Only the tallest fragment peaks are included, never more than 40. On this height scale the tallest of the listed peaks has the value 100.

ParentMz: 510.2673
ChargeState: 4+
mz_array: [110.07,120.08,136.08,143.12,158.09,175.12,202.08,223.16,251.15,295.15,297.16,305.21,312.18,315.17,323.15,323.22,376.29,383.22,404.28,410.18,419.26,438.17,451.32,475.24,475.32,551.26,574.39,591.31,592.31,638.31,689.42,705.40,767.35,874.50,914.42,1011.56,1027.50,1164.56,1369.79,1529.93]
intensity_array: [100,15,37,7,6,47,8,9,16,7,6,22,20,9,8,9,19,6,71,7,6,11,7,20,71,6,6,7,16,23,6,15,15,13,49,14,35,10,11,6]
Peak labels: 175.12 [y1], 312.18 [y2], 475.24 [y3], 638.31 [y4], 767.35 [y5], 914.42 [y6], 1027.50 [y7], 1164.56 [y8], 404.28 [b1], 475.32 [b2], 574.39 [b3], 689.42 [b4], 874.50 [b6], 1011.56 [b7], 158.09 [y1-NH3], 295.15 [y2-NH3], 376.29 [a1], 323.15 [internal-GQH], 438.17 [internal-DGQH], 110.07 [H immonium], 120.08 [F immonium], 136.08 [Y immonium], 305.21 [tag ion]
Plausible peptides:
1. [TMTpro]-VAVDGQHLFEYYHR 0.99
Formula: C88[13C]7H137N23[15N]2O25; Error: +0.4 ppm; Explained intensity: 80%; Backbone bonds with an ion: 12 of 13; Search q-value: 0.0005; Species: Homo sapiens

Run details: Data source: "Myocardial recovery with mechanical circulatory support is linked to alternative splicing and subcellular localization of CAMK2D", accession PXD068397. The sample derives from Homo sapiens. Protease used: trypsin. Spectrometer: Q Exactive HF-X. Fragment m/z values are singly charged equivalents where a charge could be assigned, and as recorded otherwise.